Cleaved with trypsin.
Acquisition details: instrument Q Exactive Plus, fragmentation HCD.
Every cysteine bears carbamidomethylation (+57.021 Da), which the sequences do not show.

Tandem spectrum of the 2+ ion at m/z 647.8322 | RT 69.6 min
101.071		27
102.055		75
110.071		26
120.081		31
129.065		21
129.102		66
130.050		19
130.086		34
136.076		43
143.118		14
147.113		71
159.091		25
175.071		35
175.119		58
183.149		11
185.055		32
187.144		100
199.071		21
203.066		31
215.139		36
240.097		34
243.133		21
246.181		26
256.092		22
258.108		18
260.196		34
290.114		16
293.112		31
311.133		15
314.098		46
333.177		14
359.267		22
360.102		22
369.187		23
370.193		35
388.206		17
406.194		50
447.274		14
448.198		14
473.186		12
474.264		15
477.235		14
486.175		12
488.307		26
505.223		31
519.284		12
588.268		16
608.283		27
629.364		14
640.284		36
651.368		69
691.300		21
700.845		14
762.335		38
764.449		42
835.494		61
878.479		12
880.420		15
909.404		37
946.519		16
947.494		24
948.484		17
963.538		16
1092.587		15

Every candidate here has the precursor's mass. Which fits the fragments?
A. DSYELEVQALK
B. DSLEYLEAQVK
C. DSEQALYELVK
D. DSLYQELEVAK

Answer: C
Matched b and y fragment ions: 4 for A, 4 for B, 10 for C and 3 for D.

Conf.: 99%
Annotated peaks: Imm-Q = 101.07; Imm-E = 102.06; y1-H2O = 129.10; y1-NH3 = 130.09; Imm-Y = 136.08; y1 = 147.11; a2 = 175.07; b2-H2O = 185.06; b2 = 203.07; y2 = 246.18; b3-H2O = 314.10; y3 = 359.27; int(LYE) = 406.19; int(ALYE) = 477.24; y4 = 488.31; int(LYEL) = 519.28; y5 = 651.37; y6 = 764.45; y7 = 835.49; y8-NH3 = 946.52; y8 = 963.54; y9 = 1092.59